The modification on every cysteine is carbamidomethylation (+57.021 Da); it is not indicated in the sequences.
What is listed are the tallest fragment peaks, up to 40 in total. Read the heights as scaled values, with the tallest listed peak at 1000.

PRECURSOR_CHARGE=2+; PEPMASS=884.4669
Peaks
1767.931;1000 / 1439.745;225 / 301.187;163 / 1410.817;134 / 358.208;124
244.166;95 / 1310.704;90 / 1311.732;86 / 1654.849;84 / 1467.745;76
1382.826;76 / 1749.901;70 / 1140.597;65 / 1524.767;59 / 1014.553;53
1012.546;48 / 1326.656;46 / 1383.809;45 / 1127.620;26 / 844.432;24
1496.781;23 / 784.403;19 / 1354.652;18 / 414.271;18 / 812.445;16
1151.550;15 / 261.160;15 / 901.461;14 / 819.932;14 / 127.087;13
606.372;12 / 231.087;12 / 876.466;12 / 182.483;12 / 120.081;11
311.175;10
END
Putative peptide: no reliable match

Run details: The study's record names Spodoptera frugiperda and Trichoplusia ni. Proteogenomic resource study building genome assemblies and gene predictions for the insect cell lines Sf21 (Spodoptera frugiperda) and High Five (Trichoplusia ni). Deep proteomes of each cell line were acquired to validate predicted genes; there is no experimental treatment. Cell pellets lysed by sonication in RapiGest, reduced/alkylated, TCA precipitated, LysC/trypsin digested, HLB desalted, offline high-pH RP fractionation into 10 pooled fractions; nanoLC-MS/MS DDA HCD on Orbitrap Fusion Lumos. Sample conditions: strain: High Five; material: cells; extract: tryptic peptides, high pH reversed-phase prefractionated; method: MaxQuant Andromeda peak list, HCD FTMS. Enzyme used for proteolysis: trypsin. Fragment m/z values are singly charged equivalents where a charge could be assigned, and as recorded otherwise.